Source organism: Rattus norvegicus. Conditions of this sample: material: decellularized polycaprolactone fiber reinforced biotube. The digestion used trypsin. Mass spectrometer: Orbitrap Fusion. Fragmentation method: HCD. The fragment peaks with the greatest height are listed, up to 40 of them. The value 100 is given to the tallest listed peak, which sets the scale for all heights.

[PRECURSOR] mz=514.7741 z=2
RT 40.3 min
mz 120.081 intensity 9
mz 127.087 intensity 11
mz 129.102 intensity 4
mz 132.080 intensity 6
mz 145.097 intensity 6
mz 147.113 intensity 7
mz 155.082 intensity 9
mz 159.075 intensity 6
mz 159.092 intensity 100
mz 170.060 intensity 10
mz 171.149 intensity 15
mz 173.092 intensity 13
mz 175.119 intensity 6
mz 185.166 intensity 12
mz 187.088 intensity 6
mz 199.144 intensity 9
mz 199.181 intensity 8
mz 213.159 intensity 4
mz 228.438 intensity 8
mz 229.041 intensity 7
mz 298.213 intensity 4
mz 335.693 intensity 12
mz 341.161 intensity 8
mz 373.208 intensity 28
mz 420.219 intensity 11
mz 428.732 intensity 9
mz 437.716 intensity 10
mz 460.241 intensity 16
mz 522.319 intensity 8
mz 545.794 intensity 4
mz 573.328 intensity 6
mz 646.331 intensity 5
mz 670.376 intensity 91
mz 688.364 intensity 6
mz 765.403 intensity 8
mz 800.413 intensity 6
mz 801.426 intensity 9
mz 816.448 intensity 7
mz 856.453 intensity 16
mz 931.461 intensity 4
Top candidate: ATWPLSPEK
Est. probability: 99%
PTMs: none
Formula: C48H73N11O14
Calculated mass: 1027.5338 Da
Intensity explained: 64%
Backbone bonds with an ion: 6 of 8
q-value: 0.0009
Source protein: RUS family member 1 (Rusf1, Q499P8)
Residues: 455-463
Protein's organism: Rattus norvegicus
Neutral mass: 1027.534 Da
Peak labels:
147.11 → y1
373.21 → y3
460.24 → y4
573.33 → y5
670.38 → y6
335.69 → y6^2+
856.45 → y7
428.73 → y7^2+
173.09 → b2
129.10 → y1-18
420.22 → y7-17^2+
155.08 → b2-18
341.16 → b3-18
145.10 → a2
159.09 → imm(W)